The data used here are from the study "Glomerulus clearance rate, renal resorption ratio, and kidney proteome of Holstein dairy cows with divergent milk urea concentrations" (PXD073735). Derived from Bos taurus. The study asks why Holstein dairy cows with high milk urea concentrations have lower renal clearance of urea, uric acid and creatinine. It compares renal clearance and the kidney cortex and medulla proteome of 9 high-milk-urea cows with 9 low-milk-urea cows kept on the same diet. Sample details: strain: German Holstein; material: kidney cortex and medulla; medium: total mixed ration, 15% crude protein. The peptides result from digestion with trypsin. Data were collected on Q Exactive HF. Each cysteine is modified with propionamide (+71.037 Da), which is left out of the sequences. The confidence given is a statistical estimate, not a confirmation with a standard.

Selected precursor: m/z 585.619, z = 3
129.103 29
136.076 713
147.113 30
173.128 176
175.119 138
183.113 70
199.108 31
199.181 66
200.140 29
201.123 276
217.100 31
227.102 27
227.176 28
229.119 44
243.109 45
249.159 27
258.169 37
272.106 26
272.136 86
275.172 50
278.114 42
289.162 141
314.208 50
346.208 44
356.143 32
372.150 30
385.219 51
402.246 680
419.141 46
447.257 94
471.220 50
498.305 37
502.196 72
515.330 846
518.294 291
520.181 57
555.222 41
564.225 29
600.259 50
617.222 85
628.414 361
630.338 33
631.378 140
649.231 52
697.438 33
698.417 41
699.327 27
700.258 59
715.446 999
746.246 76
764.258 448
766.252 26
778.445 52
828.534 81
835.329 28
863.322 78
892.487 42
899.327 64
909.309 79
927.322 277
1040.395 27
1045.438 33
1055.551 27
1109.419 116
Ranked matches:
- M(ox)PCTEDYLSLILNR [very strong]
Modified residues: oxidation on M1
Calculated monoisotopic mass: 1753.8379 Da
Share of listed intensity explained: 81%
Backbone bonds with an ion: 10 of 13
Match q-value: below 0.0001
Source protein: Albumin (ALB, P02769)
Neutral mass: 1753.835 Da
Residues whose order the peaks leave open: M1-C3, T4-E5
Peaks accounted for: 715.446 is y6; 515.330 is y4; 136.076 is imm. Y; 402.246 is y3; 764.258 is b6; 628.414 is y5; 927.322 is b7; 201.123 is int(LS); 173.128 is int(LS-CO); 289.162 is y2; 175.119 is y1; 1109.419 is b9-H2O; 272.136 is y2-NH3; 617.222 is int(PCTED); 828.534 is y7; 909.309 is b7-H2O; 863.322 is b7-CH4SO; 746.246 is b6-H2O; 502.196 is int(PCTE); 183.113 is int(LS-H2O); 199.181 is int(LI-CO); 899.327 is a7; 700.258 is b6-CH4SO; 649.231 is b5; 385.219 is y3-NH3; 314.208 is int(LSL); 419.141 is b3; 698.417 is y6-NH3; 498.305 is y4-NH3; 258.169 is y4(2+); 697.438 is y6-H2O; 217.100 is a2; 227.176 is int(LI); 272.106 is int(PC)
Further peaks fit a co-eluting peptide: DINQEVYNFLATAGAK (3+, m/z 585.30): 147.113 is y1; 229.119 is b2; 275.172 is y3; 346.208 is y4; 447.257 is y5; 471.220 is b4; 518.294 is y6; 600.259 is b5; 631.378 is y7; 699.327 is b6; 778.445 is y8; 892.487 is y9; 1055.551 is y10